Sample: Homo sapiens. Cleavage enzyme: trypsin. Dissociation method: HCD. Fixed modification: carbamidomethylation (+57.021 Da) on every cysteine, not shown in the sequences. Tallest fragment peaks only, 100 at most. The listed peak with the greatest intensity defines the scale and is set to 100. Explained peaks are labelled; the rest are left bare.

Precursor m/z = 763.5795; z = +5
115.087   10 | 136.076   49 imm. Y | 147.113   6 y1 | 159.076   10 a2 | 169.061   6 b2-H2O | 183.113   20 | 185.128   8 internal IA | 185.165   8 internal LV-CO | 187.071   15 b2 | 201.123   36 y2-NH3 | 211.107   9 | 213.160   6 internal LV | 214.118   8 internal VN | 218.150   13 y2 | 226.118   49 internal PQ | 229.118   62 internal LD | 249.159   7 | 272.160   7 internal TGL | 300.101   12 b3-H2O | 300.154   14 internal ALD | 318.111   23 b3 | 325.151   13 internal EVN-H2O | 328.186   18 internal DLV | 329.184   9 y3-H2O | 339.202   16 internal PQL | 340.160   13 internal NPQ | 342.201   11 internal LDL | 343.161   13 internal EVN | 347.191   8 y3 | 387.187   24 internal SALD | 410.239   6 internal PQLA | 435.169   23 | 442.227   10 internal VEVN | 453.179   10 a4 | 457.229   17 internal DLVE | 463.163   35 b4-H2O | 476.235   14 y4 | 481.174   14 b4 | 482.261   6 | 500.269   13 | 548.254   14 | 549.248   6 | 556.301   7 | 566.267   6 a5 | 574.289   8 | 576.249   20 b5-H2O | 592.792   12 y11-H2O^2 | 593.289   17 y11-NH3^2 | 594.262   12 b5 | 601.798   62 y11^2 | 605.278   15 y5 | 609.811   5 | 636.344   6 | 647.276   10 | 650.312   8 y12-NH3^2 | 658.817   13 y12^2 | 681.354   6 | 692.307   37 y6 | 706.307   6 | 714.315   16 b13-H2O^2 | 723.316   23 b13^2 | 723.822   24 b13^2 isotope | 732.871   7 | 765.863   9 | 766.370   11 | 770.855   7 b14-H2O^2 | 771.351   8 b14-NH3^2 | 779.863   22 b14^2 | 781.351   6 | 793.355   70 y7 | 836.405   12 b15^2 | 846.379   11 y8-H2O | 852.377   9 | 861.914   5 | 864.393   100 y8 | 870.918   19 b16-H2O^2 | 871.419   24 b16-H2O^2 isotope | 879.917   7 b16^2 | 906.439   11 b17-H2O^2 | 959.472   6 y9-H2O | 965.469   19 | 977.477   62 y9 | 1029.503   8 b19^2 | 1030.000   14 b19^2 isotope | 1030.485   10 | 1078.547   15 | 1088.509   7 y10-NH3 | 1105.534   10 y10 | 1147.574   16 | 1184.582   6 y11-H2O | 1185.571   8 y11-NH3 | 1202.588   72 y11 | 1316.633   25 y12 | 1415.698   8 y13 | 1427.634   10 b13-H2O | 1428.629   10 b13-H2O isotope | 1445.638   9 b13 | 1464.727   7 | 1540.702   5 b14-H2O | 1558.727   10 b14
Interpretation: EGMYIAEEIHNTGLLSALDLVEVNPQLATSEEEAK (confident, 99%)
PTMs: none
Calculated mass: 3812.8666 Da
Mass error: -1.4 ppm
Explained intensity: 84%
Bonds covered: 22 of 34
Protein match: Arginase-2, mitochondrial (ARG2, P78540)
Organism: Homo sapiens
Order taken from the database: E1-G2, A6-G13, A17-D19, L20-E22